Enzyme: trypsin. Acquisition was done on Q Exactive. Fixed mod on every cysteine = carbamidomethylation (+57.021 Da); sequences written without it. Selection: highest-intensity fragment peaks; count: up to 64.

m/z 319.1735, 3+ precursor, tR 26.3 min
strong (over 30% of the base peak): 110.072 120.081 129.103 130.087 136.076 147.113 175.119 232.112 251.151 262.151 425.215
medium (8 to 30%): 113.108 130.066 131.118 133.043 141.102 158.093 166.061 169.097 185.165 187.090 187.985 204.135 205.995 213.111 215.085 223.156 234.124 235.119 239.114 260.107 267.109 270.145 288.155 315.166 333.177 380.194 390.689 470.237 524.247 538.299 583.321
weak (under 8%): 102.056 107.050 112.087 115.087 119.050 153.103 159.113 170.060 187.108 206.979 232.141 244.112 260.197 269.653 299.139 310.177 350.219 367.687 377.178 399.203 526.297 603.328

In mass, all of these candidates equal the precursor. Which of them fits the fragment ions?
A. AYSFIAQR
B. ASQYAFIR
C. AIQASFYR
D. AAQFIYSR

Best fit: D
The number of matched b and y ions is 1 for A, 1 for B, 1 for C and 6 for D.

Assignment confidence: 0.95
Assignments:
175.119	y1
262.151	y2
425.215	y3
213.111	y3²⁺
538.299	y4
269.653	y4²⁺
158.093	y1-NH3
115.087	a2
112.087	imm R-NH3
120.081	imm F
136.076	imm Y